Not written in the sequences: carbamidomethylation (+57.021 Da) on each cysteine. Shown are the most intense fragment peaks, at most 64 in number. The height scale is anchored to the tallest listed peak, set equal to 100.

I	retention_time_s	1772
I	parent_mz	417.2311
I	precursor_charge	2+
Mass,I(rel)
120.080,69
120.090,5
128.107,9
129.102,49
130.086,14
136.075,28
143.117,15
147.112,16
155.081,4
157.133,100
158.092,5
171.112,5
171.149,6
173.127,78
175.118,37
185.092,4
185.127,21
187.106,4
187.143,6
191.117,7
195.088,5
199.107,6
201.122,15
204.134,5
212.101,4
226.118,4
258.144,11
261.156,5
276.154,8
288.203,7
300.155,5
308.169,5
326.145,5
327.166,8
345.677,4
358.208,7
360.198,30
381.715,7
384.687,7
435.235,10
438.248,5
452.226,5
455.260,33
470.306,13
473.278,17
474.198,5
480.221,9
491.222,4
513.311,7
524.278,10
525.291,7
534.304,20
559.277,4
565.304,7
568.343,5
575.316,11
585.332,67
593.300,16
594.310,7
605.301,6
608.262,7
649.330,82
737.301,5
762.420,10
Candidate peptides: {"ALDVM[+15.9949]LR": 0.99}
Calculated monoisotopic mass: 832.4477 Da
Precursor mass error: -0.0 ppm
Bond coverage: 6 of 6
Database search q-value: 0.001
From protein: Dauer abnormal formation protein 25 (daf-25, Q9N3Q8)
Organism: Caenorhabditis elegans
Observed mass: 832.448 Da
Annotated peaks:
a(2): 157.133
y(1)-NH3: 158.092
y(1): 175.118
b(2): 185.127
y(2): 288.203
b(3): 300.155
y(6)^2: 381.715
y(3): 435.235
y(4)-CH4SO: 470.306
y(4): 534.304
y(5)-CH4SO: 585.332
y(5): 649.330
y(6): 762.420

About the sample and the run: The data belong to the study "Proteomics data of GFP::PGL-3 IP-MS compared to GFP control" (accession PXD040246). Taxon: Caenorhabditis elegans. Recorded for this sample: material: embryos; treatment: heat stress (26 °C); extract: GFP-Trap immunoprecipitation. The protein sample was treated with trypsin for digestion. Setup: Orbitrap Exploris 480, HCD.